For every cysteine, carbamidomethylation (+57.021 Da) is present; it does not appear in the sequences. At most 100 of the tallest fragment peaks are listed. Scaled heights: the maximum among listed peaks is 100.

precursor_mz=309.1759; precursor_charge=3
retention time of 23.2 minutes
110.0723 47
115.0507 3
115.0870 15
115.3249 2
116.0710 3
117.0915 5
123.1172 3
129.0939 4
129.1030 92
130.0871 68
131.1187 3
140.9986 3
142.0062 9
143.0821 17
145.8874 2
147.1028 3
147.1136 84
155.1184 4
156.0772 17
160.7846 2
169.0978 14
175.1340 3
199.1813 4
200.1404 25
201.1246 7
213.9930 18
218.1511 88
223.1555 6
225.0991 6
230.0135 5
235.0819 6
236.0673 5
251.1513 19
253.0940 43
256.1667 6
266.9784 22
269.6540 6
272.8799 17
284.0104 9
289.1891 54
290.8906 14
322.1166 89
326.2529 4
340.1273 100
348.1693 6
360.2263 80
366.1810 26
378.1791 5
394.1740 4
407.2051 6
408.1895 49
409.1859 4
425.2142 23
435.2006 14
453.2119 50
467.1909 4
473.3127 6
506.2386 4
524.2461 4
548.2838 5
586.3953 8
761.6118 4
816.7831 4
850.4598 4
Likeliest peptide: SDHLIAAAK 0.99
Mods: none
Elemental formula: C40H68N12O13
Calculated mass: 924.5029 Da
Precursor error: +3.2 ppm
Matched intensity: 77%
Protein match: Spindle and centriole-associated protein 1 (SPICE1, Q8N0Z3)
Precursor neutral mass: 924.506 Da
Order taken from the database: S1-H3
Marked peaks: 147.1136 y1; 218.1511 y2; 289.1891 y3; 360.2263 y4; 473.3127 y5; 586.3953 y6; 340.1273 b3; 453.2119 b4; 129.1030 y1-H2O; 130.0871 y1-NH3; 200.1404 y2-H2O; 201.1246 y2-NH3; 322.1166 b3-H2O; 435.2006 b4-H2O; 548.2838 b5-H2O; 425.2142 a4; 115.0870 int. AA-CO; 143.0821 int. AA; 223.1555 int. HL-CO; 225.0991 int. DH-CO; 251.1513 int. HL; 253.0940 int. DH; 256.1667 int. IAA; 366.1810 int. DHL; 110.0723 immonium H

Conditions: Sample: Homo sapiens. The enzyme used for digestion was trypsin. Fragment ions were generated by HCD.